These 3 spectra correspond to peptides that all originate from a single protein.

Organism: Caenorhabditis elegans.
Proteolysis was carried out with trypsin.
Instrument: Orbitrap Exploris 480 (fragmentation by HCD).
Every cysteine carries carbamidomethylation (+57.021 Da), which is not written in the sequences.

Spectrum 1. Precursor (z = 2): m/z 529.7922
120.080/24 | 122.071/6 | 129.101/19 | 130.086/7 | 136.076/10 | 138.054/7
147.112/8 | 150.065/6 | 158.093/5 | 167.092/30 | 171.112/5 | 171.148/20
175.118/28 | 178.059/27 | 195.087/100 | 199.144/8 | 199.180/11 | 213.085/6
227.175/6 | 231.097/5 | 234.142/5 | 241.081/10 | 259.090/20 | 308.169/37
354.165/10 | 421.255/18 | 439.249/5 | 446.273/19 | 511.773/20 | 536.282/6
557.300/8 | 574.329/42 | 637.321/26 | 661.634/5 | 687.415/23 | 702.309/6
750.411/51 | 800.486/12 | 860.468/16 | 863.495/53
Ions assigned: [(175.118, "y1"), (446.273, "y4"), (574.329, "y5"), (687.415, "y6"), (800.486, "y7"), (259.090, "b2"), (158.093, "y1-NH3"), (557.300, "y5-NH3"), (241.081, "b2-H2O"), (354.165, "b3-H2O"), (231.097, "a2")]
Peptide: EELIQAISR
Est. probability: 90%
Likely co-fragmented peptide: GHLLTDFVR (2+, m/z 529.29): b2 195.087, b3 308.169, b4 421.255, y4 536.282, y6 750.411, y7 863.495

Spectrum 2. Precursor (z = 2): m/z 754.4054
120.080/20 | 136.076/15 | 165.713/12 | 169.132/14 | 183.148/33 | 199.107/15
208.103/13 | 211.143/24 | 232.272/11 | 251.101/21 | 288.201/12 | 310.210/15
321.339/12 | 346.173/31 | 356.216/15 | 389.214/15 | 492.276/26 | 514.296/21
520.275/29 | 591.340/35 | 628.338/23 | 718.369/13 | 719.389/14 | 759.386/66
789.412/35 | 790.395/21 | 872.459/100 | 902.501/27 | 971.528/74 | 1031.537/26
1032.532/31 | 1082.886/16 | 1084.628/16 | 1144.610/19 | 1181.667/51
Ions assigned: [(389.214, "y4"), (718.369, "y7"), (789.412, "y8"), (902.501, "y9"), (1031.537, "y10"), (1144.610, "y11"), (251.101, "b2"), (719.389, "b6"), (346.173, "b3-H2O"), (356.216, "internal-IIE"), (136.076, "immonium Y"), (1032.532, "y10 13C")]
Peptide: YSIIELASLENAGK
Est. probability: 99%

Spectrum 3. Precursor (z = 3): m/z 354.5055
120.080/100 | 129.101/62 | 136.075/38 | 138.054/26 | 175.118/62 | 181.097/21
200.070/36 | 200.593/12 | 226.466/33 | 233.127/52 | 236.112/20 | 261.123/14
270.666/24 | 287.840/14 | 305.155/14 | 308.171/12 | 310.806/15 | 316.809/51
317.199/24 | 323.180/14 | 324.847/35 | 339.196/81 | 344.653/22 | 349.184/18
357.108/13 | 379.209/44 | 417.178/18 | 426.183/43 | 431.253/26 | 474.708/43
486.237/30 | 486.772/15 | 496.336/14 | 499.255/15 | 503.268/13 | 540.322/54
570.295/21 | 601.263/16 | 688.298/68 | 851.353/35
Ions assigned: [(175.118, "y1"), (349.184, "y3"), (486.237, "y4"), (601.263, "y5"), (688.298, "y6"), (344.653, "y6 2+"), (851.353, "y7"), (426.183, "y7 2+"), (474.708, "y8 2+"), (316.809, "y8 3+"), (417.178, "y7-H2O 2+"), (136.075, "immonium Y")]
Peptide: IPYSDHSSR
Est. probability: 99%

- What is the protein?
  5' exonuclease Apollo (mrt-1, Q8T3E0).

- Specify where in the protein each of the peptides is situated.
  EELIQAISR (408-416), IPYSDHSSR (490-498), YSIIELASLENAGK (520-533).

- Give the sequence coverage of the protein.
  The sequence coverage is 32 of 608 residues, equal to 5%.